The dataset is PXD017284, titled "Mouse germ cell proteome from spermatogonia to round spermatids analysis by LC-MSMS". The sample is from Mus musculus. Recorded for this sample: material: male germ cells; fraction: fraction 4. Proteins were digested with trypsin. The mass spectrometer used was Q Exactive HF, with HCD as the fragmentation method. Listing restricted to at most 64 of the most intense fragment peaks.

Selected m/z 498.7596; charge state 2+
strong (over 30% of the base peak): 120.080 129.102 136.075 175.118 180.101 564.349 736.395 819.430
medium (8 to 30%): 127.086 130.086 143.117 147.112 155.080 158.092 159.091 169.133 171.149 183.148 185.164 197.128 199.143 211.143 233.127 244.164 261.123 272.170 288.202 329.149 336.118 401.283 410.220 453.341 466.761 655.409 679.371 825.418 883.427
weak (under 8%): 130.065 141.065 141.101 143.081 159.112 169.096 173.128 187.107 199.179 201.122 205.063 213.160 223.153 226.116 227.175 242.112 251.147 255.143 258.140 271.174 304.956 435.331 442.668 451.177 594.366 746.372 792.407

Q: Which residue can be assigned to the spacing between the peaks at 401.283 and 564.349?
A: The observed gap, 163.066, agrees with the residue mass of tyrosine (Y), 163.063.

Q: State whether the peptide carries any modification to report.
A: Yes: oxidation on M2.

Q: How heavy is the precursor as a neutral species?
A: 995.505 Da, from (m/z − 1.00728) × 2.

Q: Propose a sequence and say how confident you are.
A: LM[+15.9949]GDYLLR
Probability: 0.99

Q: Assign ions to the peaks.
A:
736.395,y6+
175.118,y1+
564.349,y4+
136.075,imm Y
819.430,y7-CH4SO+
197.128,b2-CH4SO+
288.202,y2+
466.761,parent-CH4SO++
158.092,y1-NH3+
883.427,y7+
233.127,a2+
401.283,y3+
679.371,y5+
261.123,b2+
336.118,internal-GDY
271.174,y2-NH3+

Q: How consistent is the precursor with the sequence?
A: The expected m/z is 498.7628, making the error -6.4 ppm.

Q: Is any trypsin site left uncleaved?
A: No site was missed.

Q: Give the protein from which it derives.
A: Protein ZNRD2 (Znrd2, P56873), residues 37 to 44; number of other genes with the same peptide: 2.

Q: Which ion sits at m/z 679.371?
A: The peak at m/z 679.371 is assigned to y5+, which represents the last 5 residues (DYLLR), charge 1+.